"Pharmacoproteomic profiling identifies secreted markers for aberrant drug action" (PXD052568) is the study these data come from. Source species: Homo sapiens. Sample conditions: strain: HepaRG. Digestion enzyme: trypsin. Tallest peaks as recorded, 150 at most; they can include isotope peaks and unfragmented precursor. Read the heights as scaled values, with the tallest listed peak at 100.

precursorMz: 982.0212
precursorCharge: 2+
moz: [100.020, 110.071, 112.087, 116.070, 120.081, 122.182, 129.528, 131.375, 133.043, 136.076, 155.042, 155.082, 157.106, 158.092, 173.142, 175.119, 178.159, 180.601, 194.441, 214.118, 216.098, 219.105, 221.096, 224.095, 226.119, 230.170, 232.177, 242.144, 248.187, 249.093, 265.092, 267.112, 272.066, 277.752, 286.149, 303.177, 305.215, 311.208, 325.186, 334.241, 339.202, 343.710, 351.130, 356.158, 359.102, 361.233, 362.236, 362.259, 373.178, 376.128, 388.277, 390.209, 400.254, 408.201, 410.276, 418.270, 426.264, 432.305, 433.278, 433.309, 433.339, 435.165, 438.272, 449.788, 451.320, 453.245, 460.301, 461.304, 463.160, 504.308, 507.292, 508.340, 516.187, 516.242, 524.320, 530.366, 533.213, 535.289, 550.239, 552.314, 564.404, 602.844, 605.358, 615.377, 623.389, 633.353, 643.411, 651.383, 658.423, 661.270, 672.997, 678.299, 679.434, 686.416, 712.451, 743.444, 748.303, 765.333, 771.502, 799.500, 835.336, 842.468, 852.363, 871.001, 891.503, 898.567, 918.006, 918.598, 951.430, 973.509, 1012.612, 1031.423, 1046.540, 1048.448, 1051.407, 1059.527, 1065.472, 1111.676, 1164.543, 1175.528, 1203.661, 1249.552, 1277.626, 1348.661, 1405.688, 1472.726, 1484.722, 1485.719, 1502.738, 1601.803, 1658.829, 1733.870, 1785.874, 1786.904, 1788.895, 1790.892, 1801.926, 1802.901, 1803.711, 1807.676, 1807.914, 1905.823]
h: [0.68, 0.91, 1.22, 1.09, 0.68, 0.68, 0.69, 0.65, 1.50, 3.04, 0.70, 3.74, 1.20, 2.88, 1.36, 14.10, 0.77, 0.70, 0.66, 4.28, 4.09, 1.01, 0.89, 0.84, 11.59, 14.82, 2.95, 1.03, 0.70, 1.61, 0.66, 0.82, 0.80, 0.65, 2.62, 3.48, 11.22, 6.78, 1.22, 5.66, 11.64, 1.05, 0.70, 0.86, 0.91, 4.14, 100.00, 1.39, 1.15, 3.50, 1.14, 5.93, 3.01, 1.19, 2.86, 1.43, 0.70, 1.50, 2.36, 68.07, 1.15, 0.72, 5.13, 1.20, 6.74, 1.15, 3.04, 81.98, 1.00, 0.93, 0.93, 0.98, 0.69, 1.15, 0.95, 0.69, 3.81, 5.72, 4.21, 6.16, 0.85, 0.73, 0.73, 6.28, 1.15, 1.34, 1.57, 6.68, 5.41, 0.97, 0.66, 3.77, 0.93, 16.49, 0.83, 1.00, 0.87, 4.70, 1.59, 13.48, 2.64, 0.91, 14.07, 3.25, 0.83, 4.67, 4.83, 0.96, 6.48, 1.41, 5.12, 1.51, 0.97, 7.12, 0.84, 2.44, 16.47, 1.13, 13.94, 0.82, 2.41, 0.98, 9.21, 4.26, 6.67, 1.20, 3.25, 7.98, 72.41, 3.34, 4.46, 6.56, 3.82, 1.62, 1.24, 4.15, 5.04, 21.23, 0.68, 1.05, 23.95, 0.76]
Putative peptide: (+304.21)-GVPGAIVNVSSQC(+57.02)SQR
Certainty: very high
Calculated mass: 1962.0277 Da
Precursor error: +0.0 ppm
Explained intensity: 74%
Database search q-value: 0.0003
Species: Homo sapiens
Explained peaks:
- b1, 362.236
- b2, 461.304
- y14, 1502.738
- a2, 433.309
- b5, 686.416
- y9, 1065.472
- y1, 175.119
- y7, 852.363
- y10, 1164.543
- b6, 799.500
- internal-PGAI, 339.202
- internal-PGA, 226.119
- intact tag, 305.215
- y11, 1277.626
- y14-NH3, 1485.719
- y9-NH3, 1048.448
- y13, 1405.688
- y8, 951.430
- b4, 615.377
- internal-PGAIVN, 552.314
- y3, 390.209
- a1, 334.241
- a5, 658.423
- internal-PGAIV, 438.272
- b8, 1012.612
- y6, 765.333
- b7, 898.567
- internal-VN, 214.118
- y12, 1348.661
- y4, 550.239
- internal-SQ, 216.098
- y4-NH3, 533.213
- y5, 678.299
- internal-PG, 155.082
- internal-SQC(+57.02), 376.128
- y2, 303.177
- y15, 1601.803
- y14-H2O, 1484.722
- y1-NH3, 158.092
- y7-NH3, 835.336
- y2-NH3, 286.149
- a6, 771.502
- imm. C(cam), 133.043
- precursor-NH3++, 973.509
- internal-VPGA, 325.186
- imm. R-NH3, 112.087
- b9, 1111.676
- internal-SSQC(+57.02), 463.160
- y5-NH3, 661.270
- y6-NH3, 748.303
- a3, 530.366